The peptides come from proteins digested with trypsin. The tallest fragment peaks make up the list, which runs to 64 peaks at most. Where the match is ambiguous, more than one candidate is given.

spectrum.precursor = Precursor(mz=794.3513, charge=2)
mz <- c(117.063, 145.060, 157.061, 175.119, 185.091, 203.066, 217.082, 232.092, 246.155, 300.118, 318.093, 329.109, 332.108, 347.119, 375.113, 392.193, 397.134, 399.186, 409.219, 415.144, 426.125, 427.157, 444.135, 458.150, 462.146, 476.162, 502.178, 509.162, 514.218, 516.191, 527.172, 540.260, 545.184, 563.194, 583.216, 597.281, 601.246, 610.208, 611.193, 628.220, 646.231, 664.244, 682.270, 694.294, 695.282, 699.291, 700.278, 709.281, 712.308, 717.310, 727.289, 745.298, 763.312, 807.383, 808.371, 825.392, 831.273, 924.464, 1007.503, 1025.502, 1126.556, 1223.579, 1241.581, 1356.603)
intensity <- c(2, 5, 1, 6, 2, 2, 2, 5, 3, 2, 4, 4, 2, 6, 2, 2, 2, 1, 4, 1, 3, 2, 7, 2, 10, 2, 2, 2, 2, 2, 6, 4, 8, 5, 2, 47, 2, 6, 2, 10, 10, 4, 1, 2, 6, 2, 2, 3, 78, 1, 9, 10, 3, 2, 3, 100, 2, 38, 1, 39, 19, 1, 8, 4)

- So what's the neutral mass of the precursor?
  1586.688 Da; that is (m/z − 1.00728) times 2.

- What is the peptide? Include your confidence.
  1. SGSDDTTVIN[Deamidated]GMYAR: 99%

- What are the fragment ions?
  145.06 → b2
175.12 → y1
203.07 → int SD
217.08 → int DT
232.09 → b3
246.16 → y2
318.09 → int SDD
329.11 → b4-H2O
332.11 → int DDT
347.12 → b4
375.11 → int GSDD
392.19 → y3-NH3
409.22 → y3
444.14 → b5-H2O
462.15 → b5
540.26 → y4
545.18 → b6-H2O
563.19 → b6
597.28 → y5
646.23 → b7-H2O
664.24 → b7
695.28 → y6-NH3
712.31 → y6
745.30 → b8-H2O
763.31 → b8
808.37 → y7-NH3
825.39 → y7
924.46 → y8
1007.50 → y9-H2O
1025.50 → y9
1126.56 → y10
1223.58 → y11-H2O
1241.58 → y11
1356.60 → y12

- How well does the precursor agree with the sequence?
  With a calculated m/z of 794.3514, the error comes to -0.1 ppm.

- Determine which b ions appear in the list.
  b2, b3, b4, b5, b6, b7 and b8.

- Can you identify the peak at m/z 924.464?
  Assignment for m/z 924.464: y8, i.e. the last 8 residues (VINGMYAR), charge 1+.